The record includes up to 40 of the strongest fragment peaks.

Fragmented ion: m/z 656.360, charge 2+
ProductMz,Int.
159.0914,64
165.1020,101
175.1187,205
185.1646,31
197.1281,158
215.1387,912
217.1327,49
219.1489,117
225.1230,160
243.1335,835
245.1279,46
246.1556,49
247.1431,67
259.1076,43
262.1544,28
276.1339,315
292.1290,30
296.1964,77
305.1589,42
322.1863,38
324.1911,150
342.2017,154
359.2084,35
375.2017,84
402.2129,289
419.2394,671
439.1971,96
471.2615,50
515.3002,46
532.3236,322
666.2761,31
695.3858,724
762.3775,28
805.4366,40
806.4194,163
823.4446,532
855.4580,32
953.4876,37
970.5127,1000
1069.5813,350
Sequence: ELVFQYLPFR
Match confidence: 99%
Could also be: n/a
Modified residues: none; Elemental formula: C65H94N14O15; Theoretical neutral mass: 1310.7023 Da; Explained intensity: 92%; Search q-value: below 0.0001; Protein: Glucokinase, putative (SPO0864, Q5LV38); Location: 237-246; Observed mass: 1310.705 Da; Order not shown by the fragments: E1-L2
Explained peaks:
175.1187 y1
215.1387 a2
217.1327 int. PF-CO
219.1489 int. VF-CO
225.1230 b2-H2O
243.1335 b2
245.1279 int. PF
247.1431 int. VF
276.1339 int. FQ
292.1290 int. QY
305.1589 y2-NH3
322.1863 y2
324.1911 b3-H2O
342.2017 b3
375.2017 int. VFQ
402.2129 y3-NH3
419.2394 y3
439.1971 int. FQY
471.2615 b4-H2O
515.3002 y4-NH3
532.3236 y4
695.3858 y5
762.3775 b6-H2O
806.4194 y6-NH3
823.4446 y6
953.4876 y7-NH3
970.5127 y7
1069.5813 y8

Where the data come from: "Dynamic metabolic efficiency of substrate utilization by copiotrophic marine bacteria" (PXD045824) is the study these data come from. Species in the dataset: Alteromonas macleodii and Ruegeria pomeroyi DSS-3. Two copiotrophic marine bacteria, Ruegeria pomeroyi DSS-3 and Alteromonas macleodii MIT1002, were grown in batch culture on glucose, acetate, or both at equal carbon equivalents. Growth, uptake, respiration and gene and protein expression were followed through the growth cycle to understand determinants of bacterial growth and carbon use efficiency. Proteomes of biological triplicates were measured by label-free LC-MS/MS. Recorded for this sample: strain: DSS-3; material: cells; medium: glucose + acetate. The peptides result from digestion with trypsin. Instrument: Orbitrap Fusion.